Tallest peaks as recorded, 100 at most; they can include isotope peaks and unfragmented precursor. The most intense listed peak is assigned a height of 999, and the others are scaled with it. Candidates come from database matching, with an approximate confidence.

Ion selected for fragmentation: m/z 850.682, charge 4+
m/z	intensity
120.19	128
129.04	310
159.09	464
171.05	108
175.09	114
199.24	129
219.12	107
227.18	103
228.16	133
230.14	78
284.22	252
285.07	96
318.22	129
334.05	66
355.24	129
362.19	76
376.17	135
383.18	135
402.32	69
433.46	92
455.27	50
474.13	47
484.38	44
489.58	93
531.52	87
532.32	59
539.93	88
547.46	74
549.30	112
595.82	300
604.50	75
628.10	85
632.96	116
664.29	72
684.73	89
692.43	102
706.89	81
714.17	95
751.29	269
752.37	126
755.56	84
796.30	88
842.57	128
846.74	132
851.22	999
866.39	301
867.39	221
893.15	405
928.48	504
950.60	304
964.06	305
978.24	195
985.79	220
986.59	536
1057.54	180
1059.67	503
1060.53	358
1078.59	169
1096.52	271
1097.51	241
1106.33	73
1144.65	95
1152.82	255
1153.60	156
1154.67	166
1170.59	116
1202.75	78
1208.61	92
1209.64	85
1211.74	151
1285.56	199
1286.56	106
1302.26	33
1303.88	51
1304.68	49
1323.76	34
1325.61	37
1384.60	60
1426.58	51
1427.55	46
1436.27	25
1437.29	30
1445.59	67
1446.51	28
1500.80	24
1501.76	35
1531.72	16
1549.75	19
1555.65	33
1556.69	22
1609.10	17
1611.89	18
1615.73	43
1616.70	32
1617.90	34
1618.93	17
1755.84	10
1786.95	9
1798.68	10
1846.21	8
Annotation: 175.09 -> y_1+ +R | 402.32 -> y_3+ +KV | 549.30 -> y_4+ +F | 664.29 -> y_5+ +D | 751.29 -> y_6+ +S | 376.17 -> y_6++ | 866.39 -> y_7+ +D | 547.46 -> y_9++ +NL | 1208.61 -> y_10+ +D | 1426.58 -> y_12+ +FA | 1555.65 -> y_13+ +E | 842.57 -> y_14++ +K | 893.15 -> y_15++ +T | 595.82 -> y_15+++ | 950.60 -> y_16++ +N(deam) | 985.79 -> y_17++ +A | 1059.67 -> y_18++ +F | 1152.82 -> y_19++ +W | 1303.88 -> y_22++ +NST | 1445.59 -> y_24++ +PW | 964.06 -> y_24+++ | 171.05 -> b_2+ +LG | 284.22 -> b_3+ +I | 383.18 -> b_4+ +V | 1500.80 -> b_13+ | 1615.73 -> b_14+ +N(deam) | 1325.61 -> b_23++ | 1436.27 -> y_24-H2O++ | 1549.75 -> y_26-H2O++ | 1078.59 -> b_10-H2O+ | 355.24 -> a_4+ | 1096.52 -> b_10+ or b_19++ | 120.19 -> F immonium | 159.09 -> W immonium | 752.37 -> y_6+ 13C | 1209.64 -> y_10+ 13C | 1427.55 -> y_12+ 13C | 1556.69 -> y_13+ 13C | 1616.70 -> b_14+ 13C
ID: LGIVKPWNSTWFAN(deam)TKEFADNLDSDFKVR
ID confidence: weak
Not ruled out: LGIVKPWNSTWFANTKEFADN(deam)LDSDFKVR (very weak)

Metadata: Enzymatic digestion was performed using trypsin. Mass spectrometer: Orbitrap Fusion. Fragmentation method: HCD. MS2 resolution: low (0.5 m/z tolerance).